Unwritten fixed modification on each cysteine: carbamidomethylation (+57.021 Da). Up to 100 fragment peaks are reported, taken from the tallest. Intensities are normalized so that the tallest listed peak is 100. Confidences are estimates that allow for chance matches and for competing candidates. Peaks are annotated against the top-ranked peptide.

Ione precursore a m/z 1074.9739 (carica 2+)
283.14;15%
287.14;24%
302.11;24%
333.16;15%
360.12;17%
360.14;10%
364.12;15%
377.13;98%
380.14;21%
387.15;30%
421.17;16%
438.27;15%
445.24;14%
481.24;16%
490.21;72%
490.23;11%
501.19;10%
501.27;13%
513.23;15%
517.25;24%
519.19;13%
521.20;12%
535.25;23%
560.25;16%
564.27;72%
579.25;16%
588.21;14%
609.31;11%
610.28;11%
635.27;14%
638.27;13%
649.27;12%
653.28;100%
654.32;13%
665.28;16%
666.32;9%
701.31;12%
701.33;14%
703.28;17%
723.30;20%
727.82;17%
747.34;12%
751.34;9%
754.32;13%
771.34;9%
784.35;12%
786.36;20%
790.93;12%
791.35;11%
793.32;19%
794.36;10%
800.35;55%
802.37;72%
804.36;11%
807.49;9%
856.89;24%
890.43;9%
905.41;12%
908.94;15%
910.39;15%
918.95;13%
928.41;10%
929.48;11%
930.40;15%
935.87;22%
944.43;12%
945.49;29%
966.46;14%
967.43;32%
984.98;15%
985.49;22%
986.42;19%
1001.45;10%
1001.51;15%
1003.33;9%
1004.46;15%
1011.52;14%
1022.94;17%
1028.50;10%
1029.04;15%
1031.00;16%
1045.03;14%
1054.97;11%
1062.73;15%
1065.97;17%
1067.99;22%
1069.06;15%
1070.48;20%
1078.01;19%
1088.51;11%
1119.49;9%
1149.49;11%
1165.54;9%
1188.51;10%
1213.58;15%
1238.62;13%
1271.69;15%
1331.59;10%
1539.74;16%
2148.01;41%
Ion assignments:
| m/z | ion |
|---|---|
| 377.13 | y4 |
| 490.21 | y5 +L |
| 653.28 | y6 +Y |
| 800.35 | y7 +F |
| 928.41 | y8 +Q |
| 387.15 | b4 |
| 501.19 | b6 +GG |
| 701.31 | b8 +SL |
| 802.37 | b9 +T |
| 1001.45 | b11 +AQ |
| 635.27 | y6-H2O |
| 910.39 | y8-H2O |
| 967.43 | y9-H2O |
| 784.35 | b9-H2O |
| 1331.59 | b14-H2O |
| 1065.97 | prec-H2O^2+ |
Match: DSPSGGSLTAQYGQFYLGDGE (0.99)
Mods: none | Theoretical neutral mass: 2147.9284 Da | Mass error: +2.3 ppm | Bond coverage: 10 of 20 | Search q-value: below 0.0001 | From protein: TonB-dependent outer membrane receptor (CCNA_01149, A0A0H3C8R7) | Residues: 187-207 | Protein's organism: Caulobacter vibrioides | Observed mass: 2147.933 Da | Peptide ends: one end was not made by the enzyme

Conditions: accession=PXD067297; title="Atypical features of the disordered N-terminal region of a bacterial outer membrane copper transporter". Species sampled: Caulobacter vibrioides NA1000. Experimental condition: strain: NA1000; medium: PYE. Proteins were cut into peptides with trypsin. What were the spectra measured on? timsTOF Pro.